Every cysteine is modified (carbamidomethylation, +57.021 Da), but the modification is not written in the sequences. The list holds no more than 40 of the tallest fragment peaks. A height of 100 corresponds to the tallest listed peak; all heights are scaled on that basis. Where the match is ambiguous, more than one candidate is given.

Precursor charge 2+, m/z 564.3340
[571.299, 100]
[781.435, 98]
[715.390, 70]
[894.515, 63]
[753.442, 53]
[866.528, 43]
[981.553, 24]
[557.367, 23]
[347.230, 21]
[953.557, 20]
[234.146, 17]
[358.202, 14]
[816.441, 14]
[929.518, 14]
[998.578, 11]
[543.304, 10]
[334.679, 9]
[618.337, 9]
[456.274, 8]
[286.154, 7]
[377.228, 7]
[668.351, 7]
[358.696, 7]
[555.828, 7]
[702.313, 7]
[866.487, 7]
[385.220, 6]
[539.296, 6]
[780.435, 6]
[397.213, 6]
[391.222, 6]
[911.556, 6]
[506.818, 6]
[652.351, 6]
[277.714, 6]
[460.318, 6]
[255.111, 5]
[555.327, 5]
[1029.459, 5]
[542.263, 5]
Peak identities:
234.15 y2
347.23 y3
460.32 y4
557.37 y5
506.82 y8^2
385.22 b3
571.30 b4
286.15 b4^2
668.35 b5
334.68 b5^2
781.44 b6
391.22 b6^2
894.52 b7
981.55 b8
255.11 b2-17
543.30 a4
753.44 a6
866.53 a7
953.56 a8
555.33 precursor-18^2
555.83 precursor-17^2
456.27 int(RLW)
Likeliest peptide: DRLWPILSK
Confidence: very high
Competing matches: nothing close
Elemental formula: C53H86N14O13
Error: +3.2 ppm
Explained intensity: 73%
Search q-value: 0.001
Measured neutral mass: 1126.653 Da
Apparently also in the isolation window: EALTPSGWLR (2+, m/z 565.30): y5 618.34, y6 715.39, y7 816.44, y8 929.52

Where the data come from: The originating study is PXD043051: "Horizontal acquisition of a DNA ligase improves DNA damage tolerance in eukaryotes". Origin (species): Adineta vaga. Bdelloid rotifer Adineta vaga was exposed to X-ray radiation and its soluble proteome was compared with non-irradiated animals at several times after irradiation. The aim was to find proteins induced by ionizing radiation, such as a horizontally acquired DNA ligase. Recorded for this sample: material: whole animal soluble protein extract. Peptides were generated by digestion with trypsin. Acquired on timsTOF Pro.